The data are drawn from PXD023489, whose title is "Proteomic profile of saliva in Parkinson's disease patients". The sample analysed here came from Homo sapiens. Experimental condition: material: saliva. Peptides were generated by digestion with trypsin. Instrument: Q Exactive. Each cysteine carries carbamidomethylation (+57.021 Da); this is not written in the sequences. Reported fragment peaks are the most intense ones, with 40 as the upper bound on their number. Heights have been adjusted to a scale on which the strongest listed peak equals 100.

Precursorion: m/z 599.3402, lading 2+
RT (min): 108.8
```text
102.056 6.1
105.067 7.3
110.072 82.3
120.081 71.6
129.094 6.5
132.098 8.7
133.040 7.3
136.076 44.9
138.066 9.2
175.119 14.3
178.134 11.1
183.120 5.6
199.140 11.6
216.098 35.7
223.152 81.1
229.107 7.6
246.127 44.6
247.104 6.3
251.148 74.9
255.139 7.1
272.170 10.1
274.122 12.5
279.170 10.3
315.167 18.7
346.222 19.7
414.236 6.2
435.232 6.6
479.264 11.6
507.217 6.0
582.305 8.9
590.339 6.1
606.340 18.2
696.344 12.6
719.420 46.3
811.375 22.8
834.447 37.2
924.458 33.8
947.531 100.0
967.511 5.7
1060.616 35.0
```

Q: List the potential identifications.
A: HLIDIGVAGFR
Confidence: near certain, 99%
Competing matches: none

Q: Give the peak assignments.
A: immonium H at 110.072, immonium F at 120.081, y1 at 175.119, b2 at 251.148, b3-H2O at 346.222, b4 at 479.264, precursor-H2O++ at 590.339, y6 at 606.340, y7 at 719.420, y8 at 834.447, y9 at 947.531, y10 at 1060.616

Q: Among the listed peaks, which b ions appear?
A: b2 and b4.

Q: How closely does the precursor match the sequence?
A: Theoretical m/z = 599.3406, thus error = -0.6 ppm.

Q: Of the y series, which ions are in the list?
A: y1, y6, y7, y8, y9 and y10.

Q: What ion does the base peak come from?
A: For m/z 947.531, the assignment is y9: the last 9 residues (IDIGVAGFR), charge 1+.